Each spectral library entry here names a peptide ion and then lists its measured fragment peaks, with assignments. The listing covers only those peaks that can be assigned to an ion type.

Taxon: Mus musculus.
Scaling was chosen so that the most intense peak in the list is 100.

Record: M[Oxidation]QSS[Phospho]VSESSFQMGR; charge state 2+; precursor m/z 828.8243
175.119 25 y1
212.103 17 b2-CH4SO
232.140 23 y2
259.076 13 b2-NH3
276.102 43 b2
363.134 31 b3
491.242 19 y4
531.228 20 b5-H3PO4
725.346 15 y6
779.829 42 prec-H3PO4++
780.335 59 prec-H3PO4++ isotope
812.377 33 y7
941.414 18 y8
1010.443 21 y9-H2O
1028.448 100 y9
1127.521 18 y10
1196.542 32 y11-H3PO4
1283.572 42 y12-H3PO4
Certainty: 98%